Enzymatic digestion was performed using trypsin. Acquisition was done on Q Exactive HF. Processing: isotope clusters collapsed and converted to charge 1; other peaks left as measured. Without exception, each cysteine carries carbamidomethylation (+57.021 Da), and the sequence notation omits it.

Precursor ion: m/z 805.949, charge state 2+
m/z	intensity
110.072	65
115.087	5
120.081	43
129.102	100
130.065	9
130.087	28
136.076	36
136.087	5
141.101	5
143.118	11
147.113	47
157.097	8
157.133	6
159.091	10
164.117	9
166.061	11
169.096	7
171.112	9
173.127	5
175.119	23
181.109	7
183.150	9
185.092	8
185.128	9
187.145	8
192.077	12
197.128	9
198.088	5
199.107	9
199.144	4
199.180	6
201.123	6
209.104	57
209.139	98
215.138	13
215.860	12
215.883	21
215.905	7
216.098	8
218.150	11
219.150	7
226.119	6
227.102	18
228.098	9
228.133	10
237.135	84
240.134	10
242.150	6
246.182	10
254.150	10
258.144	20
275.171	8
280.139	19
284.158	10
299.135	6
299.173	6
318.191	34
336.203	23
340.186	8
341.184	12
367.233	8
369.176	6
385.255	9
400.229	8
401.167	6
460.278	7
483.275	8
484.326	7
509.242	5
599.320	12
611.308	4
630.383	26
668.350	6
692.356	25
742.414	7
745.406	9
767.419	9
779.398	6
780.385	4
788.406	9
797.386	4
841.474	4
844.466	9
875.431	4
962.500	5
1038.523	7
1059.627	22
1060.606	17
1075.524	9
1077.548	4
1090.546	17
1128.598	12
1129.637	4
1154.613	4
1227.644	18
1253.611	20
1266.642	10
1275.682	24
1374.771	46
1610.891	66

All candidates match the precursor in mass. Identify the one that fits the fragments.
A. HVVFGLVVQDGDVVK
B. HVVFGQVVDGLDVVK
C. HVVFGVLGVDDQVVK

Answer: B, HVVFGQVVDGLDVVK. Looking at matched b and y ions, we get 9 for A, 15 for B and 8 for C.

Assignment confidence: confident, 99%
Labelled peaks: y1 = 147.113, y2 = 246.182, y4 = 460.278, y6 = 630.383, y7 = 745.406, y8 = 844.466, y12 = 1275.682, y13 = 1374.771, b2 = 237.135, b3 = 336.203, b4 = 483.275, b6 = 668.350, b7 = 767.419, b10 = 1038.523, b12 = 1266.642, y1-H2O = 129.102, y1-NH3 = 130.087, b3-H2O = 318.191, a2 = 209.139, prec = 1610.891, int DGLD = 401.167, Imm-H = 110.072, Imm-F = 120.081